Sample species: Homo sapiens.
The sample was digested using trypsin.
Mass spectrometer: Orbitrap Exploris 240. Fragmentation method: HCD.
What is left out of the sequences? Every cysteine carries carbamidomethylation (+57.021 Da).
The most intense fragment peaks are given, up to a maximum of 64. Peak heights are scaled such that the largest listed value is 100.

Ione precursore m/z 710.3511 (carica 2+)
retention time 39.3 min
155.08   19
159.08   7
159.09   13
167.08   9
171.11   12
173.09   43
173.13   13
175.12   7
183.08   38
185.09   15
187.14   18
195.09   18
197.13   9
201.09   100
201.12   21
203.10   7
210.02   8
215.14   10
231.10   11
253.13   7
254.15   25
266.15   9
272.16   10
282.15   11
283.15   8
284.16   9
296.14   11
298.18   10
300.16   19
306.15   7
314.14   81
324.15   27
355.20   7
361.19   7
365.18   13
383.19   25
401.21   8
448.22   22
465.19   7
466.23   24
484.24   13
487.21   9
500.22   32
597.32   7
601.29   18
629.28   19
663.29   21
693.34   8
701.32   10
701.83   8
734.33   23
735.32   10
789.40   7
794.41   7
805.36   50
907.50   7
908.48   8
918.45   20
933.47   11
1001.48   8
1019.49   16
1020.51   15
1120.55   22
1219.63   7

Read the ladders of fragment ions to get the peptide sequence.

Converting the precursor at m/z 710.3511 (2+) to neutral mass gives 1418.688 Da.

The y-ion series, read from the C-terminus, with a start of 19.018 (water plus a proton):
y? 314.14: +295.12 = residues not identified by this step
y? 500.22: +186.08 = W
y? 663.29: +163.07 = Y
y? 734.33: +71.04 = A
y? 805.36: +71.03 = A
y? 918.45: +113.09 = L/I
y? 1019.49: +101.04 = T
y? 1120.55: +101.06 = T
y? 1219.63: +99.08 = V
From the last y ion up to MH+: 200.06 = a gap that fits A + E (order open)

The b series is read from the N-terminus and starts from a proton (1.007):
b2 201.09: +200.08 = a gap that fits A + E (order open)
b3 300.16: +99.07 = V
b4 401.21: +101.05 = T

Partial sequence: [200.08]VTTLAAYW[295.12]. L stands for leucine or isoleucine, which have the same mass.

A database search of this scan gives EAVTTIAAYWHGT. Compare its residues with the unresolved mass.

Gap 200.08 -> EA (200.080)
Gap 295.12 -> HGT (295.128)
The whole peptide comes to 1418.683 Da, against 1418.688 measured.

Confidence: secure
Fragment annotation: 314.14 is y(3); 500.22 is y(4); 663.29 is y(5); 734.33 is y(6); 805.36 is y(7); 918.45 is y(8); 1019.49 is y(9); 1120.55 is y(10); 1219.63 is y(11); 201.09 is b(2); 300.16 is b(3); 401.21 is b(4); 159.08 is y(2)-H2O; 296.14 is y(3)-H2O; 1001.48 is y(9)-H2O; 183.08 is b(2)-H2O; 282.15 is b(3)-H2O; 383.19 is b(4)-H2O; 484.24 is b(5)-H2O; 597.32 is b(6)-H2O; 173.09 is a(2); 272.16 is a(3); 701.83 is parent-NH3 2+; 171.11 is int(AV); 173.13 is int(VT-CO); 185.09 is int(TT-H2O); 187.14 is int(TI-CO); 195.09 is int(HG); 197.13 is int(TI-H2O); 201.12 is int(VT); 203.10 is int(TT); 215.14 is int(TI); 306.15 is int(AAY); 324.15 is int(WH); 487.21 is int(YWH); 159.09 is immonium W